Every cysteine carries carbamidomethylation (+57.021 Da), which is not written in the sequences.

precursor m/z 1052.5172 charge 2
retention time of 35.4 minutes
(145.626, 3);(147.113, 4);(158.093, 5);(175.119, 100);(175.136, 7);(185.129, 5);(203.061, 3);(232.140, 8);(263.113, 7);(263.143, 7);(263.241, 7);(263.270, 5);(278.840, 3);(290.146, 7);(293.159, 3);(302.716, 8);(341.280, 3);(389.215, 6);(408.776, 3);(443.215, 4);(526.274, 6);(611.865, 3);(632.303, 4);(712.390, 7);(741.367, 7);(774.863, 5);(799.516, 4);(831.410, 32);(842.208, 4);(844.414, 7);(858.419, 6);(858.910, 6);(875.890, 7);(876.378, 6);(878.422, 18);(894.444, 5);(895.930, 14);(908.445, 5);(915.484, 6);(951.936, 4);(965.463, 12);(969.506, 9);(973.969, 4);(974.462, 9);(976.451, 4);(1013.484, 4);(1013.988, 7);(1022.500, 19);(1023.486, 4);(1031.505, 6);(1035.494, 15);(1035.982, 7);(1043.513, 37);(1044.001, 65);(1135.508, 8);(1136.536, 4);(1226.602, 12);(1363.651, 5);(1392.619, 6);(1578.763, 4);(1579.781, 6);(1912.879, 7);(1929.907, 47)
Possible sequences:
1) LAEELRQEQEHSQHVDR: 0.99
PTMs: none
Calculated mass: 2103.0093 Da
Share of listed intensity explained: 67%
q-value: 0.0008
Taxon: Caenorhabditis elegans
Annotated peaks:
ion	m/z
y1	175.119
precursor-NH3^2	1044.001
b16	1929.907
precursor-H2O^2	1043.513
y13^2	831.410
y7	878.422
y14^2	895.930
b10	1226.602
b16^2	965.463
b8	969.506
y9	1135.508
y6	741.367
y2	290.146
b16-NH3	1912.879
b6	712.390
y3	389.215
y4	526.274
b14^2	858.419
y11	1392.619
b11	1363.651
y1-NH3	158.093
b2	185.129
y12^2	774.863
b13	1578.763
b4	443.215
y15-NH3^2	951.936

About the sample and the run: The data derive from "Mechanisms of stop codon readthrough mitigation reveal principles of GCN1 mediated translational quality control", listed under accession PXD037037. The study's record names Caenorhabditis elegans and Homo sapiens. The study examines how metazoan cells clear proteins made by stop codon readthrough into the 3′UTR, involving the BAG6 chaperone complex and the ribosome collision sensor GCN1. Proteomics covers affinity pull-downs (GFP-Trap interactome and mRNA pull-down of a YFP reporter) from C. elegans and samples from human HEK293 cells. The peptides come from proteins digested with trypsin. Instrument: Q Exactive HF, HCD.